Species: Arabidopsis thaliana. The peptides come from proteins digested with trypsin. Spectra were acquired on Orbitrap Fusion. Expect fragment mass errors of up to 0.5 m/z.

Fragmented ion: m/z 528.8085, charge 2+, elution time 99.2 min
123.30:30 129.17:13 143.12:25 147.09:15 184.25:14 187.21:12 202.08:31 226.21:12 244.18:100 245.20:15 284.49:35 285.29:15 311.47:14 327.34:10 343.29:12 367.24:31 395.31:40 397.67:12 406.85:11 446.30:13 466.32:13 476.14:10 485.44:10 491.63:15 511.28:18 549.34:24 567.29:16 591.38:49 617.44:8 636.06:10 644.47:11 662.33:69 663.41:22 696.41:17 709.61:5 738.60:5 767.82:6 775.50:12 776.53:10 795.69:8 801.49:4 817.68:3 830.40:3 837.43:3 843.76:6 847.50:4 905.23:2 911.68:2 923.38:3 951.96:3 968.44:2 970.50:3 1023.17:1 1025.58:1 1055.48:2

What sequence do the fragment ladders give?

With m/z 528.8085 and charge 2+, the precursor has a neutral mass of 1055.602 Da.

y series (read from the C-terminus; start 19.018, water plus a proton):
y1 147.09: +128.07 = K/Q
y2 244.18: +97.09 = P
y3 343.29: +99.11 = V
y5 591.38: +248.09 = a gap that could be F + T, or M(+15.99) + T
y6 662.33: +70.95 = A
y7 775.50: +113.17 = L/I
Whole peptide (MH+) minus the last y ion: 281.11 = a gap that this step does not resolve

Starting from a proton (1.007), the b series reads from the N-terminus:
b(n) 395.31: +394.30 = a gap that this step does not resolve
b(n) 466.32: +71.01 = A
b(n) 567.29: +100.97 = T

Across the two ladders, b 567.29 to the complement of y 343.29: 147.04 = F

Partial sequence: {281.11}LATFVP(K/Q). Each L may be isoleucine.

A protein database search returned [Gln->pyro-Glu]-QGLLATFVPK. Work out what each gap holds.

[Gln->pyro-Glu]-QGL weighs 281.138, for the gap of 281.11.
The peptide's calculated mass is 1055.602 Da.

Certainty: 0.99
Fragment ions:
y(1)-H2O: 129.17
y(1): 147.09
y(2)-H2O: 226.21
y(2): 244.18
y(3): 343.29
a(4): 367.24
b(4): 395.31
b(5): 466.32
b(6)-H2O: 549.34
b(6): 567.29
y(5): 591.38
y(6)-H2O: 644.47
y(6): 662.33
y(6) iso1: 663.41
b(7)-H2O: 696.41
y(7): 775.50